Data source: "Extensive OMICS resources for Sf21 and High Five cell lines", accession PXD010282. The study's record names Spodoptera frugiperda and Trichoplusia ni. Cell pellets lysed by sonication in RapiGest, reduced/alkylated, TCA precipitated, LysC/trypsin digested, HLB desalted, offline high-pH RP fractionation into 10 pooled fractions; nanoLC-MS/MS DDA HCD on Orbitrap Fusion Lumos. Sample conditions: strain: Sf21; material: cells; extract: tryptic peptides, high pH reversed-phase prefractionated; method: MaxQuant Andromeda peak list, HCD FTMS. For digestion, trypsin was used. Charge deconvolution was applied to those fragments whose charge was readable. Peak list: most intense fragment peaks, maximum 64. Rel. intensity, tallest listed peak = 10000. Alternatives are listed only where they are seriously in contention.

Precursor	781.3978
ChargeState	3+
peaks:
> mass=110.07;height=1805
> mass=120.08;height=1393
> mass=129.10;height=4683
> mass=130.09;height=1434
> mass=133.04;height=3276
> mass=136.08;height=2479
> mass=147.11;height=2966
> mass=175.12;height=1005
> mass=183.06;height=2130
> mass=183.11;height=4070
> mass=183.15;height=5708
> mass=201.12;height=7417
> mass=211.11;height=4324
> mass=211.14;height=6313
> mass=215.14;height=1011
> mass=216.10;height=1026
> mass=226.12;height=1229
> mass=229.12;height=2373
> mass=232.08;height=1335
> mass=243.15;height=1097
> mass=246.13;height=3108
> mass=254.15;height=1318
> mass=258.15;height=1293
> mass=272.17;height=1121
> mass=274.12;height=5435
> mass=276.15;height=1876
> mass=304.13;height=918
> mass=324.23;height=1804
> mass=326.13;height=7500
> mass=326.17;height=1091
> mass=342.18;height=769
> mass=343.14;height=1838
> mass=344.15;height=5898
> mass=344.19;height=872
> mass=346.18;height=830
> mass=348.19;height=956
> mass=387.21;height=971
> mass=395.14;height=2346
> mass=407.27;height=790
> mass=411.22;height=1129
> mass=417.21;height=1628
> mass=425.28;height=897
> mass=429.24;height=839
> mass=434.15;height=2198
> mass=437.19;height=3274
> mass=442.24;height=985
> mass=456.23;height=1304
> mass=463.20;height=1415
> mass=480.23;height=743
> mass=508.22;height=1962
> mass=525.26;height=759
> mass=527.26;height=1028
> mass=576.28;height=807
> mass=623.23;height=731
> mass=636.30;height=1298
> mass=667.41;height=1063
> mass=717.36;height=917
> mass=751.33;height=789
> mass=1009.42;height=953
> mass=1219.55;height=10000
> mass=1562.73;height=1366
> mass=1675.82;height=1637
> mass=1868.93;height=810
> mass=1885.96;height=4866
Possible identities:
1) EVDIPIITNKPIEEDC(cam)TVEK 99%
Mods: carbamidomethylation on C16 | Matched intensity: 61% | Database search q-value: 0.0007 | Source protein: SFRICE_017506 (SFRICE_017506, A0A2H1WX13) | Stretches of unproven order: E1-V2, P5-I6, T8-K10, P11-I12, C16-V18
Peak annotations: y1-H2O 129.10; y1-NH3 130.09; Imm-C(cam) 133.04; y1 147.11; IP-CO internal 183.15; a2 201.12; b2-H2O 211.11; IP internal 211.14; IT internal 215.14; TN internal 216.10; b2 229.12; NK internal 243.15; y2-H2O 258.15; y2 276.15; IPI internal 324.23; b3-H2O 326.13; DIP internal 326.17; b3 344.15; TNK internal 344.19; PIIT internal 425.28; y5 636.30; PIITNK internal 667.41; y6 751.33; y8 1009.42; y10 1219.55; y13 1562.73; y14 1675.82; y16-NH3 1868.93; y16 1885.96